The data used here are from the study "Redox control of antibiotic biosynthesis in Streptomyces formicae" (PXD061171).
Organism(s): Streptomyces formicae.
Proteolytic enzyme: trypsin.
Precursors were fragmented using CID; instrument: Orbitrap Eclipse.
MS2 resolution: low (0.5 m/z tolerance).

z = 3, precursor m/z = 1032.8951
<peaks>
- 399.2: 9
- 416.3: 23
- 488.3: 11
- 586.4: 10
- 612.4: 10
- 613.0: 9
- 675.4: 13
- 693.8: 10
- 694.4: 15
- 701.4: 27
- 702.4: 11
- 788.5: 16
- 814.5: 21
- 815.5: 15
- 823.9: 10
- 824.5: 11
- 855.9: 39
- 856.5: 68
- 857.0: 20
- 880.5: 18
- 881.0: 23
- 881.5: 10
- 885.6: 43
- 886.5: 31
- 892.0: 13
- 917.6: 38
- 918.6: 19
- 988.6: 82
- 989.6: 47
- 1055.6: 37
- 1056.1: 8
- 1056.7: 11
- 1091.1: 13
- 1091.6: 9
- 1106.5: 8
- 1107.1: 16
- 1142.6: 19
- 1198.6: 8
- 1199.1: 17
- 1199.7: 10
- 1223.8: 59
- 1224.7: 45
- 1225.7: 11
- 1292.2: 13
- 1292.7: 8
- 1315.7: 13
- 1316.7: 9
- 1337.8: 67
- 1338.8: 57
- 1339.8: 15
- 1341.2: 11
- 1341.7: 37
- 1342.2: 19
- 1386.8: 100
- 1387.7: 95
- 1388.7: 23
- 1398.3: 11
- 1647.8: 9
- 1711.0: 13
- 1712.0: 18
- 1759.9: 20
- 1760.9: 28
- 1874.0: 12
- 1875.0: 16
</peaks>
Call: (+304.21)-WALLEAPDDAPYINPAGLAIDAVLQR
Certainty: firm
Modified residues: a TMTpro tag on the N-terminus
Chemical formula: C136[13C]7H223N33[15N]2O41
Calculated mass: 3095.6616 Da
Precursor error: +0.6 ppm
Matched intensity: 70%
Protein match: Uncharacterized protein (KY5_1258, A0A291Q452)
Location: 103-128
Order taken from the database: W1-L3, P7-D9, P11-Y12, P15-A16, G17-L18, A22-V23, L24-R26
Peak labels:
416.3 → y3
586.4 → y5
701.4 → y6
814.5 → y7
885.6 → y8
1055.6 → y10
1223.8 → y12
612.4 → y12++
1337.8 → y13
1711.0 → y16
856.5 → y16++
675.4 → b3
788.5 → b4
917.6 → b5
988.6 → b6
1315.7 → b9
1386.8 → b10
823.9 → b12++
1759.9 → b13
880.5 → b13++
1874.0 → b14
1107.1 → b18++
1199.1 → b20++
1341.2 → b23++
702.4 → y6 13C
886.5 → y8 13C
918.6 → b5 13C
989.6 → b6 13C
1224.7 → y12 13C
1316.7 → b9 13C
1338.8 → y13 13C
1387.7 → b10 13C
1875.0 → b14 13C